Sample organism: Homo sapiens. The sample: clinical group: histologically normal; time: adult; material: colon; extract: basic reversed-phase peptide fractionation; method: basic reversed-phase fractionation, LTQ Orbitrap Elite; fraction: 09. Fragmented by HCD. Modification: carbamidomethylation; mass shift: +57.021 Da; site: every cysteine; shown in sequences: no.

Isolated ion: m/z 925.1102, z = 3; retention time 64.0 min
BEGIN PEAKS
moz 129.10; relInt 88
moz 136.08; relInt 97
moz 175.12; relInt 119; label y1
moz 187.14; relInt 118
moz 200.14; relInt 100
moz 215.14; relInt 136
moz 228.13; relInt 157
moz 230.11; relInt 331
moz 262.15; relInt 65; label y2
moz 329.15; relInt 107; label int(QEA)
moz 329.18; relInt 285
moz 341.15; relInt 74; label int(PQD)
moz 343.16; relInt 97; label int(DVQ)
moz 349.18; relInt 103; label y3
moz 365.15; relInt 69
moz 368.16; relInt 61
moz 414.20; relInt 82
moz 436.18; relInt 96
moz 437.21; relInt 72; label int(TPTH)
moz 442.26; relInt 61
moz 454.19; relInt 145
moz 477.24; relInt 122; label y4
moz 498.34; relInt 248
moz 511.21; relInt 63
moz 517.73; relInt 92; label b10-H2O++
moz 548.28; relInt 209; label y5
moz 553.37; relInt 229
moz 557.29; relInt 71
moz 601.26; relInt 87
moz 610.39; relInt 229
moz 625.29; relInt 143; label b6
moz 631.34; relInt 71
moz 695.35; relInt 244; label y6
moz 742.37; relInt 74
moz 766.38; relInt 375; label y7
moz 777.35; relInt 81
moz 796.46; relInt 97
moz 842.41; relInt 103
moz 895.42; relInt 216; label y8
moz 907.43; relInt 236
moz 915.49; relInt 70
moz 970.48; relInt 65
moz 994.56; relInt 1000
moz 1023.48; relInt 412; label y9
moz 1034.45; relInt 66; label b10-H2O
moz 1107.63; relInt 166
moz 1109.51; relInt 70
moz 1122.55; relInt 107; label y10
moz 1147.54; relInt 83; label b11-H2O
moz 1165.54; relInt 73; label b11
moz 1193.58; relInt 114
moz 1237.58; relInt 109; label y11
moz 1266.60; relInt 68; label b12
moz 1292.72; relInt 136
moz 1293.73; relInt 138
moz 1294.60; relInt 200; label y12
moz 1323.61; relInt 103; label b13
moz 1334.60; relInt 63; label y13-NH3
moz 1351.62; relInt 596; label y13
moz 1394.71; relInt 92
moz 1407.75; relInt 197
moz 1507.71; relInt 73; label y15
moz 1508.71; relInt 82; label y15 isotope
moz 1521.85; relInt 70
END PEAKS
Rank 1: STPTHTPQDSLTGVGGDVQEAFAQSSR (confidence 99%)
PTMs: none | Formula: C115H181N35O45 | Theoretical neutral mass: 2772.2951 Da | Intensity explained: 42% | Bond coverage: 17 of 26 | Protein: Dystrobrevin alpha (DTNA, Q9Y4J8) | Position in protein: 584-610 | Taxon: Homo sapiens | Neutral mass: 2772.309 Da | Stretches of unproven order: S1-T6, P7-L11